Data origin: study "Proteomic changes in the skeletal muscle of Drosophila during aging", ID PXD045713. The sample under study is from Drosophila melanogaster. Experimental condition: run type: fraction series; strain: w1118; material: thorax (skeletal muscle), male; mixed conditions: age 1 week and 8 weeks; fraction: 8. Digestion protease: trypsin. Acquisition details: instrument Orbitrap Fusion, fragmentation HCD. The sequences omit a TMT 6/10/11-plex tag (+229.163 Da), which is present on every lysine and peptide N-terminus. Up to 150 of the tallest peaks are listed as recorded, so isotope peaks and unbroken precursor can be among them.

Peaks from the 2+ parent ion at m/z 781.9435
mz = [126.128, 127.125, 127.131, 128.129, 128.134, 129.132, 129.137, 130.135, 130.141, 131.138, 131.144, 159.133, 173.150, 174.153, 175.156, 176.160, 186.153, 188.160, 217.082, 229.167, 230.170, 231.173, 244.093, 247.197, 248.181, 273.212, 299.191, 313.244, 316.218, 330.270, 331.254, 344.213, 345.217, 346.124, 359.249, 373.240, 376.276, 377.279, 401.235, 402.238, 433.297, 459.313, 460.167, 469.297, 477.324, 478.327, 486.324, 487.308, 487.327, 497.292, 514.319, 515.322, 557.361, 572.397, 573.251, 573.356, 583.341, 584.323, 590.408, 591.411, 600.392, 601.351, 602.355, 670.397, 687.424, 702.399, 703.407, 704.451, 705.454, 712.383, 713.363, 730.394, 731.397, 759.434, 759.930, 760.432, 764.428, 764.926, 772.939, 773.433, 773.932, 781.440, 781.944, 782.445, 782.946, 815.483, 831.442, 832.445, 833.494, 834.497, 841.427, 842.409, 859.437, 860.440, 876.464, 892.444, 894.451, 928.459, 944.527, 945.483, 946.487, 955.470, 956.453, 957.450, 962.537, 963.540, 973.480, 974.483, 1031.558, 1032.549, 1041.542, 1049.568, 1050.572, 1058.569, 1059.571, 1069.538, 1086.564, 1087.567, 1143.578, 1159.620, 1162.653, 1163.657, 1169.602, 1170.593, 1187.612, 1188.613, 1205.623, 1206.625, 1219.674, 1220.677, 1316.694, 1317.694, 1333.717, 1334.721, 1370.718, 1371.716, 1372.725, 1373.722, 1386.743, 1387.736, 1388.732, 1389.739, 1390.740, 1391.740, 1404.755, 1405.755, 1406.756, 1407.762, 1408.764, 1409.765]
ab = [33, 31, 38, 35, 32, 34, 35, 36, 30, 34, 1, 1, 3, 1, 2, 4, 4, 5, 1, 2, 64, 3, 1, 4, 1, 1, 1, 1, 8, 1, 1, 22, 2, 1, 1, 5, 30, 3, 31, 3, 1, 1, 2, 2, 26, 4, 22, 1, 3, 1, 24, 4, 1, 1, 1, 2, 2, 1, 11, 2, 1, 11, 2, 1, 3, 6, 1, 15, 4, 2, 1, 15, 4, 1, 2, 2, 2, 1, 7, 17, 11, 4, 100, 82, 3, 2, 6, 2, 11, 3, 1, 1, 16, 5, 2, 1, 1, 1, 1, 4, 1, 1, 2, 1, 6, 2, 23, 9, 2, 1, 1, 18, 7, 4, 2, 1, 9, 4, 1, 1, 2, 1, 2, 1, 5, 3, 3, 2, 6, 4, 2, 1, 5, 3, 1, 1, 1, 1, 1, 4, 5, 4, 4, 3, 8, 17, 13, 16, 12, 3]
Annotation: 781.944 -> prec(2+), 782.445 -> prec(2+) isotope, 230.170 -> tag ion, 127.131 -> reporter ion, 130.135 -> reporter ion, 129.137 -> reporter ion, 128.129 -> reporter ion, 129.132 -> reporter ion, 131.138 -> reporter ion, 126.128 -> reporter ion, 128.134 -> reporter ion, 127.125 -> reporter ion, 401.235 -> b2, 130.141 -> reporter ion, 376.276 -> y1, 477.324 -> y2, 514.319 -> b3, 973.480 -> b7, 344.213 -> b1, 486.324 -> a3, 1049.568 -> y7, 773.433 -> prec-NH3(2+), 859.437 -> b6, 704.451 -> y4, 730.394 -> b5, 601.351 -> b4, 590.408 -> y3, 833.494 -> y5, 773.932 -> prec-NH3(2+) isotope, 1086.564 -> b8, 974.483 -> b7 isotope, 316.218 -> a1, 1050.572 -> y7 isotope, 772.939 -> prec-H2O(2+), 702.399 -> a5, 1219.674 -> y9, 831.442 -> a6, 962.537 -> y6, 373.240 -> a2, 860.440 -> b6 isotope, 1187.612 -> b9, 1087.567 -> b8 isotope, 1058.569 -> a8, 705.454 -> y4 isotope, 515.322 -> b3 isotope, 478.327 -> y2 isotope, 731.397 -> b5 isotope, 1220.677 -> y9 isotope, 945.483 -> a7, 834.497 -> y5 isotope, 231.173 -> tag ion isotope, 487.327 -> a3 isotope, 402.238 -> b2 isotope, 782.946 -> prec(2+) 2nd isotope, 377.279 -> y1 isotope, 1188.613 -> b9 isotope, 687.424 -> y4-NH3, 956.453 -> b7-NH3, 591.411 -> y3 isotope, 573.356 -> a4, 963.540 -> y6 isotope, 1162.653 -> y8, 815.483 -> y5-H2O, 602.355 -> b4 isotope, 712.383 -> b5-H2O, 1059.571 -> a8 isotope, 1169.602 -> b9-H2O, 1031.558 -> y7-H2O, 345.217 -> b1 isotope, 460.167 -> int(SEEN), 832.445 -> a6 isotope, 583.341 -> b4-H2O, 459.313 -> y2-H2O, 217.082 -> int(SE), 842.409 -> b6-NH3, 944.527 -> y6-H2O, 1163.657 -> y8 isotope, 946.487 -> a7 isotope, 346.124 -> int(SEE), 497.292 -> b3-NH3, 1069.538 -> b8-NH3, 955.470 -> b7-H2O, 703.407 -> a5 isotope, 713.363 -> b5-NH3, 244.093 -> int(EN), 1159.620 -> a9, 131.144 -> reporter ion, 584.323 -> b4-NH3, 957.450 -> b7-NH3 isotope, 841.427 -> b6-H2O, 572.397 -> y3-H2O, 359.249 -> y1-NH3
Proposed peptide: NGISEENLTK
Estimated confidence: 99%
PTMs: only the fixed ones
Bonds covered: 9 of 9
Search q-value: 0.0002
Source protein: Protein ROP (Rop, Q07327)
Location: 425-434
Organism: Drosophila melanogaster
Observed mass: 1561.872 Da
Residues whose order the peaks leave open: none